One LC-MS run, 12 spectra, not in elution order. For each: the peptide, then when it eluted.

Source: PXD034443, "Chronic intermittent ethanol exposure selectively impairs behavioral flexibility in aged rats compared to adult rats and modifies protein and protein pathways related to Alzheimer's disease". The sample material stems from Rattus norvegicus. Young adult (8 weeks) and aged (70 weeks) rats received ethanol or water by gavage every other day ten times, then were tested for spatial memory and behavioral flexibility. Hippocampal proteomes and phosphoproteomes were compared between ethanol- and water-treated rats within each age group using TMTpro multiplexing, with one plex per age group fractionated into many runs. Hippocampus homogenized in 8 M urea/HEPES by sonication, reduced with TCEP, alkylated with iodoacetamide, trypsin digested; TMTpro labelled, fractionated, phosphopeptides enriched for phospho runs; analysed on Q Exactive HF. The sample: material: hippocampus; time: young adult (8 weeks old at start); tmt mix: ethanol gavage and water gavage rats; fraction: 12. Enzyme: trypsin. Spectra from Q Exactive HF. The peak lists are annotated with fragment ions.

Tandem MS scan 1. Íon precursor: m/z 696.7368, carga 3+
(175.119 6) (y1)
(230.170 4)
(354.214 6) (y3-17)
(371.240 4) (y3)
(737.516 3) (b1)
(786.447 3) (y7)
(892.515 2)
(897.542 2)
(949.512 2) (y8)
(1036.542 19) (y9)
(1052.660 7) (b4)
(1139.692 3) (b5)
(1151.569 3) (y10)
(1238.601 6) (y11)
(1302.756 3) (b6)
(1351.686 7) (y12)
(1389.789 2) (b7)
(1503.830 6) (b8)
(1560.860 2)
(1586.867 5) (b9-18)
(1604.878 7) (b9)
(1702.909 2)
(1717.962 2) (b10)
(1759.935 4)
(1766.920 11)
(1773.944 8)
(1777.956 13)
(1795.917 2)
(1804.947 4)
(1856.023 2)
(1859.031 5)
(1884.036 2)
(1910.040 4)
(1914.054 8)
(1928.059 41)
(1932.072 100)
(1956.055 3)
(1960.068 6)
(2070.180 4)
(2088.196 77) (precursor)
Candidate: [+304.2071]-K[+304.2071]LSDSYSNTLPVR - 0.99
RT: 56.3 min

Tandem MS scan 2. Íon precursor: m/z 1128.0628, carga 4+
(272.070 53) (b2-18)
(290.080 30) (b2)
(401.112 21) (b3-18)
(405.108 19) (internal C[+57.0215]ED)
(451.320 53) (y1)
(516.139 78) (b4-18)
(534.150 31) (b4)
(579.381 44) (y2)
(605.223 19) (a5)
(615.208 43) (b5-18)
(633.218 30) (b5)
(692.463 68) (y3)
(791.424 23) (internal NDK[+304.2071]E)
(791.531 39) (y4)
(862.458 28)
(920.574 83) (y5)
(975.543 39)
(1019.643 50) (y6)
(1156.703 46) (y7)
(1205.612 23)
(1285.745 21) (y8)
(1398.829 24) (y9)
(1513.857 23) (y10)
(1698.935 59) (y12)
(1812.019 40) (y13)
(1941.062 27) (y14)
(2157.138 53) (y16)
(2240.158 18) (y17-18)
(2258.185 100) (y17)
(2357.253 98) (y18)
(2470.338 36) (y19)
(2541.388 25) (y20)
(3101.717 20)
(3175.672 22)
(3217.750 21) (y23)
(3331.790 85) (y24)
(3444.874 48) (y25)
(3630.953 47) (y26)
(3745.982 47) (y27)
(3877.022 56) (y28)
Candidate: EC[+57.0215]EDVMDWINDK[+304.2071]EAIVTSEELGQDLEHVEVLQK[+304.2071] - 0.99
RT: 100.2 min

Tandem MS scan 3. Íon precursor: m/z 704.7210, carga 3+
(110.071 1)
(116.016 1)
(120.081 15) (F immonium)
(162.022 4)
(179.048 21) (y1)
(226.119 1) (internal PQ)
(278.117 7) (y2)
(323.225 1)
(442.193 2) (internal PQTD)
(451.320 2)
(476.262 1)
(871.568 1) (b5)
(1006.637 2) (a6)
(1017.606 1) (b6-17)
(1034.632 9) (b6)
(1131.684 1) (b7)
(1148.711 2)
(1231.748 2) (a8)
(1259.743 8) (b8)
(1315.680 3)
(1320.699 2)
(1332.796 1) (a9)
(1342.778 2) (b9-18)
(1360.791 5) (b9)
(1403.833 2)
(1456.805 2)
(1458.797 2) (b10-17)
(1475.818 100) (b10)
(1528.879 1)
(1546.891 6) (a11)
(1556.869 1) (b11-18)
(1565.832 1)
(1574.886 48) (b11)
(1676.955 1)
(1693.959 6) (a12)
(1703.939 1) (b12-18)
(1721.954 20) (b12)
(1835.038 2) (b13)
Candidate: [+304.2071]-LRPLSYPQTDVFLVC[+57.0215] - 0.99
RT: 92.3 min

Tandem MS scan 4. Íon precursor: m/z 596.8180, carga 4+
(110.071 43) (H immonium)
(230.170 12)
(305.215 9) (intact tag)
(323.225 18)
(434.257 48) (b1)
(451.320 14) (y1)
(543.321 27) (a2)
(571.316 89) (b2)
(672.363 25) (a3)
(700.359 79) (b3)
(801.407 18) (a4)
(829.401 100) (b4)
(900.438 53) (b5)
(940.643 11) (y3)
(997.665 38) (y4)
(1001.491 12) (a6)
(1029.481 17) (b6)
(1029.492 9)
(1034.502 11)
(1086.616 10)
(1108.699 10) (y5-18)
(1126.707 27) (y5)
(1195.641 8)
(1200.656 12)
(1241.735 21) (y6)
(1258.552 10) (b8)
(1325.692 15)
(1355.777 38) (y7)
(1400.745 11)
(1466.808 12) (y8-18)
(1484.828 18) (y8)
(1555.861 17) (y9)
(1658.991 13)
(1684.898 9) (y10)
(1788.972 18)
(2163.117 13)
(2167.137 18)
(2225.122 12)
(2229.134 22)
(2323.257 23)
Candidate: [+304.2071]-EHEEAENN[+0.9840]EGGK[+304.2071]K[+304.2071] - 0.90; or [+304.2071]-EHEEAEN[+0.9840]NEGGK[+304.2071]K[+304.2071] - 0.10
RT: 27.4 min

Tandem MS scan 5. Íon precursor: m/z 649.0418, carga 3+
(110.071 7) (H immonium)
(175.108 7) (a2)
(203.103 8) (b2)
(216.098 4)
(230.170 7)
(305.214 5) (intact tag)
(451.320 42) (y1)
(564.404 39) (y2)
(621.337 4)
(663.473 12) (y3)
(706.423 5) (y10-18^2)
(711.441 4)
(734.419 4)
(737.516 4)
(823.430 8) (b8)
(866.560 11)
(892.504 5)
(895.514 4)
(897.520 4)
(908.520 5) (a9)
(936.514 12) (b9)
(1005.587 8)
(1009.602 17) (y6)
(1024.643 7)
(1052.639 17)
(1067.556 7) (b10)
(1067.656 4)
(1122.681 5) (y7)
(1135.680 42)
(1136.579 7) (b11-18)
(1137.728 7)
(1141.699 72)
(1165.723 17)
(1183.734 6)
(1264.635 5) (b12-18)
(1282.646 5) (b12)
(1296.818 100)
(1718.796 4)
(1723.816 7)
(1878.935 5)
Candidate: TTIEAIHGLMSQVIK[+304.2071] - 0.99
RT: 79.3 min

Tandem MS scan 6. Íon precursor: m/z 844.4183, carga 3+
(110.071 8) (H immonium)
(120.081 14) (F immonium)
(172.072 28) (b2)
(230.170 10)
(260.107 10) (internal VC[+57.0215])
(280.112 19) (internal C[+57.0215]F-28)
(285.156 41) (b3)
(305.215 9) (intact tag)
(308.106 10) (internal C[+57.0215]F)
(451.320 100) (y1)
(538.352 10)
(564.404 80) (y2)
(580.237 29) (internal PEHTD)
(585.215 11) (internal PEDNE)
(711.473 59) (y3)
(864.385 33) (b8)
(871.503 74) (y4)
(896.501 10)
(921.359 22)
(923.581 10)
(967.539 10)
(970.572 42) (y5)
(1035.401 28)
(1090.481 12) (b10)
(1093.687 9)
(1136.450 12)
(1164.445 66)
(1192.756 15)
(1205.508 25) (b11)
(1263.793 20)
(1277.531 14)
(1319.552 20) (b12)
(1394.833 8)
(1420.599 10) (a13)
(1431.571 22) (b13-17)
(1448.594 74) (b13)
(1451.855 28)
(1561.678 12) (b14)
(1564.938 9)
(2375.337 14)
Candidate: NGLPEHTDPEDNEIVC[+57.0215]FLK[+304.2071] - 0.99
RT: 77.7 min

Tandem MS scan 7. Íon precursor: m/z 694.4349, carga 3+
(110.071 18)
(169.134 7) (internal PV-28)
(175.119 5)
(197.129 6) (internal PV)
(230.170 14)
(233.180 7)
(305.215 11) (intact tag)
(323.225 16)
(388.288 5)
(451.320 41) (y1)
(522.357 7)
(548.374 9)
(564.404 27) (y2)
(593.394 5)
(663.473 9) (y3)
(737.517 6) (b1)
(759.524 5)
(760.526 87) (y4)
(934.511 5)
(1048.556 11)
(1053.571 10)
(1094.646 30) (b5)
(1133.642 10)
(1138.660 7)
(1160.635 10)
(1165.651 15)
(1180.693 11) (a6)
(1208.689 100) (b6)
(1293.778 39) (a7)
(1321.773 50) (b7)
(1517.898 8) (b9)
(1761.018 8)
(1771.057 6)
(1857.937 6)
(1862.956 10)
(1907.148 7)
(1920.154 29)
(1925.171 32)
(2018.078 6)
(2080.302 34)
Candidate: [+304.2071]-K[+304.2071]GGQDNIPVLK[+304.2071] - 0.99
RT: 58.1 min

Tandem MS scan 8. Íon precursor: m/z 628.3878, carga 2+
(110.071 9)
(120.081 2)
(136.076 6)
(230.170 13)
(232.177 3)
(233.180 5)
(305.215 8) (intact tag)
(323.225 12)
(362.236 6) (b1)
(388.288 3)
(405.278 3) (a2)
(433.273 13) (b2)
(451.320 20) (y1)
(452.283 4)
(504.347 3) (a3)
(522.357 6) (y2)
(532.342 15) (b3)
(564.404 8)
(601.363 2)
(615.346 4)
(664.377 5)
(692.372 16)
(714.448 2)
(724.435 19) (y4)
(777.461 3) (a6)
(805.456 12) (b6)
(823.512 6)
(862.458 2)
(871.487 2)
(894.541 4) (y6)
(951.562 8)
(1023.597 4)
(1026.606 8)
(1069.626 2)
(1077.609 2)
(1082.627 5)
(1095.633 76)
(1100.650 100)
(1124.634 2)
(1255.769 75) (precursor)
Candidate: [+304.2071]-GAVAMAK[+304.2071] - 0.98
RT: 51.4 min

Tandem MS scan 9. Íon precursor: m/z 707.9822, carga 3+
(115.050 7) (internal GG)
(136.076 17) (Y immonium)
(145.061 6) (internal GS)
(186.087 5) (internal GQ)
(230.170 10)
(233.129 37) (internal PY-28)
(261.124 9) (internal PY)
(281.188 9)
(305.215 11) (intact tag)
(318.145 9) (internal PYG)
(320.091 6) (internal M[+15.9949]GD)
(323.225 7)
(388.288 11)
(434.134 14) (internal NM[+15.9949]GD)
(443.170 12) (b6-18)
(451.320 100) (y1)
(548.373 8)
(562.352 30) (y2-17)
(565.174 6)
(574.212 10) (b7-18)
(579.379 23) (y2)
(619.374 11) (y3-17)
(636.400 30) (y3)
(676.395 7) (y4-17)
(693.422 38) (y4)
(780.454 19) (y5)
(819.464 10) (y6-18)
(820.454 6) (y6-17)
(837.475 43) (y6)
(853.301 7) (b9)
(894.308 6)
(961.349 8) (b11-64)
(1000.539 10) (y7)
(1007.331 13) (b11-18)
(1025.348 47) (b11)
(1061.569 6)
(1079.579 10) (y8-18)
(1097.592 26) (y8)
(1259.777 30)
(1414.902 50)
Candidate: MGGGGTMNM[+15.9949]GDPYGSGGQK[+304.2071] - 0.90; or MGGGGTM[+15.9949]NMGDPYGSGGQK[+304.2071] - 0.10
RT: 38.6 min

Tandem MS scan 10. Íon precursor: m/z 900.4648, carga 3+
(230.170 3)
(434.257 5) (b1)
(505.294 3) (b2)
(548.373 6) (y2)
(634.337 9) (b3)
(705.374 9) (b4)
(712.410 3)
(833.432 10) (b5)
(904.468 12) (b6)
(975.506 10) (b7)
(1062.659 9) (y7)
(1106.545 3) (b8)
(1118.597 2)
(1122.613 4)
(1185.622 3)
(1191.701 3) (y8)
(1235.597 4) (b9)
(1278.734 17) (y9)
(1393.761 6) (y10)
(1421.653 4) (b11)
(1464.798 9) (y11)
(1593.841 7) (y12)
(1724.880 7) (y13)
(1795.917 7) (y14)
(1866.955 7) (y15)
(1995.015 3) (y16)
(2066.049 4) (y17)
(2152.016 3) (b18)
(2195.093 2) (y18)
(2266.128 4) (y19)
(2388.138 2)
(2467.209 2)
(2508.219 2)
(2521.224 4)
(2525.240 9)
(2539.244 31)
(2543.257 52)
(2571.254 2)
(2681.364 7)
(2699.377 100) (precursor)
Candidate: [+304.2071]-EAEAQAAMEAN[+0.9840]SEGSLTRPK[+304.2071] - 0.99
RT: 55.5 min

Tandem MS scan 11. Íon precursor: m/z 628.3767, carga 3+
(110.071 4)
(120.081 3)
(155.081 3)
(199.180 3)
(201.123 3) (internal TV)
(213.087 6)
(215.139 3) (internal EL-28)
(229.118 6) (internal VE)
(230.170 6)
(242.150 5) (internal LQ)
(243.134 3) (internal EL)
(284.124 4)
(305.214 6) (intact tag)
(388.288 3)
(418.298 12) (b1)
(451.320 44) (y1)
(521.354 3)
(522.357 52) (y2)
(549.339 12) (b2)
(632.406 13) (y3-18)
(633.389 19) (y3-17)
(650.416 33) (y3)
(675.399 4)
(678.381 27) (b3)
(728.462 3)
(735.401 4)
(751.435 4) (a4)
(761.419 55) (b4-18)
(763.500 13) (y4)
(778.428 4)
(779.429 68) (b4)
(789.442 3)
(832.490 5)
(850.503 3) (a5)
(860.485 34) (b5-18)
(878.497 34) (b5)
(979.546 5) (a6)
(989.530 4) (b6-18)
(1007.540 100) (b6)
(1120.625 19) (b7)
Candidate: [+304.2071]-LMETVELLQAK[+304.2071] - 0.99
RT: 93.7 min

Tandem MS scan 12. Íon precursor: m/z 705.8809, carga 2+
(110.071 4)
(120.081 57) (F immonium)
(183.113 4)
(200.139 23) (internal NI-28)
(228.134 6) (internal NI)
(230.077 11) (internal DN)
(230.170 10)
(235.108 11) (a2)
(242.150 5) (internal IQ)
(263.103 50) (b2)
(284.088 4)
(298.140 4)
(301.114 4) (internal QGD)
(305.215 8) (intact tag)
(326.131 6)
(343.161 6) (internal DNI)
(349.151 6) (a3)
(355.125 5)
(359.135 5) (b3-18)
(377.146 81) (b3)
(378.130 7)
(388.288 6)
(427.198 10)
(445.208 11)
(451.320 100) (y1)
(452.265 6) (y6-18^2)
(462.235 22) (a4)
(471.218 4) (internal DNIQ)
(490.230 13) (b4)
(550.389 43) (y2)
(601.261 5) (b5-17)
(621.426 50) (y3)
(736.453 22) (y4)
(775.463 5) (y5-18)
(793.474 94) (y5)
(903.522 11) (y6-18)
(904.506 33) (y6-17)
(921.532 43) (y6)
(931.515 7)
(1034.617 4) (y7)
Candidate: FDNIQGDAVK[+304.2071] - 0.99
RT: 46.5 min